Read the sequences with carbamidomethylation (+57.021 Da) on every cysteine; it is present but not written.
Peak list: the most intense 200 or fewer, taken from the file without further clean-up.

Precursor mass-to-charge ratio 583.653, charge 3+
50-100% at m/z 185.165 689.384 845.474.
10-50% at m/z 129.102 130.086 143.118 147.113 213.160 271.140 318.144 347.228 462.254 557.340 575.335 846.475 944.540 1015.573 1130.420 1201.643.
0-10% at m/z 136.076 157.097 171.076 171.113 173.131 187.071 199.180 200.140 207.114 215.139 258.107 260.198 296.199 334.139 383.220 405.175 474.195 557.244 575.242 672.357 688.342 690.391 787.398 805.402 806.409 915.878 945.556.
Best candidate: VLTSFGEAVK(fo)NLDSIK (fairly confident, 90%)
Mods: formylation on K10; Calculated mass: 1747.9356 Da; Backbone bonds with an ion: 11 of 15; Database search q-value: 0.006; Neutral mass: 1747.937 Da
Fragment annotation: y_1 at 147.113; y_2 at 260.198; y_3 at 347.228; y_4 at 462.254; y_5 at 575.335; y_6 at 689.384; y_7 at 845.474; y_8 at 944.540; y_9 at 1015.573; y_11 at 1201.643; b_2 at 213.160; b_8 at 805.402; y_1-H2O at 129.102; y_1-NH3 at 130.086; y_6-NH3 at 672.357; b_3-H2O at 296.199; b_8-H2O at 787.398; a_2 at 185.165; internal-AV-CO at 143.118; internal-AV at 171.113; internal-GE at 187.071; internal-LT at 215.139; internal-GEA at 258.107; internal-K(fo)N at 271.140; internal-FGE at 334.139; internal-FGEA at 405.175; y_6 isotope at 690.391; b_8 isotope at 806.409; y_7 isotope at 846.475

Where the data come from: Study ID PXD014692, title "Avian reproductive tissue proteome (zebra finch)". The sample analysed here came from Taeniopygia guttata. Recorded for this sample: run type: fraction series; extract: RIPA buffer protein extract, SDS-PAGE in-gel tryptic digest. For digestion, trypsin was used. MS instrument: Q Exactive | fragmentation: HCD.